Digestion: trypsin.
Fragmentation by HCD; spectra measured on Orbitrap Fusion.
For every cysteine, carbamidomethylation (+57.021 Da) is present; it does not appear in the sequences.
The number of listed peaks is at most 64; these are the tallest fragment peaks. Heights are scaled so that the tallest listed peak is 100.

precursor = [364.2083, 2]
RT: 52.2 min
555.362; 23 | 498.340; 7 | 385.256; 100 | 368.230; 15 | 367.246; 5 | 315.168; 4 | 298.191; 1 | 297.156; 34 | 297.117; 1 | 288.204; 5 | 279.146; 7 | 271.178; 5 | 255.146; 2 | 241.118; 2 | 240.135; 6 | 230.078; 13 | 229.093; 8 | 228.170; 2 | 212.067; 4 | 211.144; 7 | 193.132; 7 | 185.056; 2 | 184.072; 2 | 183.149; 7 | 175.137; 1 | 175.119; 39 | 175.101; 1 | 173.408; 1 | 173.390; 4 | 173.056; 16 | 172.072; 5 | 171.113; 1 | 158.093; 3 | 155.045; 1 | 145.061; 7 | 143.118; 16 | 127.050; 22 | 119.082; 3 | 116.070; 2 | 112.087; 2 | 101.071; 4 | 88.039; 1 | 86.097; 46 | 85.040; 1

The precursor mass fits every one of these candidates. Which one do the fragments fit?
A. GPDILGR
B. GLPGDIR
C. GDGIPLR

C
Matching the b and y ions to the spectrum gives 1 for A, 3 for B and 7 for C.

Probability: 99%
Annotated peaks:
- 86.10: imm L/I
- 88.04: imm D
- 112.09: imm R-NH3
- 143.12: internal GI-CO
- 145.06: a2
- 155.05: b2-H2O
- 158.09: y1-NH3
- 171.11: internal GI
- 173.06: b2
- 175.12: y1
- 183.15: internal IP-CO
- 211.14: internal IP
- 212.07: b3-H2O
- 230.08: b3
- 271.18: y2-NH3
- 288.20: y2
- 367.25: y3-H2O
- 368.23: y3-NH3
- 385.26: y3
- 498.34: y4
- 555.36: y5